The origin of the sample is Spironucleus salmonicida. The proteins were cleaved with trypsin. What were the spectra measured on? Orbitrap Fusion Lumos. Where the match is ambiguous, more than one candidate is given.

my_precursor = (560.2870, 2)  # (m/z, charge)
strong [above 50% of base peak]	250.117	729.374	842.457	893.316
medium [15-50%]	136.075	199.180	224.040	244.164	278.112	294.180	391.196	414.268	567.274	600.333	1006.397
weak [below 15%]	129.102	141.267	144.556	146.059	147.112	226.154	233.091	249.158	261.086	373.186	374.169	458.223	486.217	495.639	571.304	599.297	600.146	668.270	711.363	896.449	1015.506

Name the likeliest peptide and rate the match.
NYLEADGLPK
Assignment confidence: 0.99

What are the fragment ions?
y1 147.112; y2 244.164; y4 414.268; y6 600.333; y7 729.374; y8 842.457; b2 278.112; b3 391.196; y1-H2O 129.102; y2-H2O 226.154; y7-H2O 711.363; b2-NH3 261.086; b3-H2O 373.186; b3-NH3 374.169; a2 250.117; immonium Y 136.075

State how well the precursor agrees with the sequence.
With a calculated m/z of 560.2877, the error comes to -1.2 ppm.

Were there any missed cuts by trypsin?
Zero missed sites.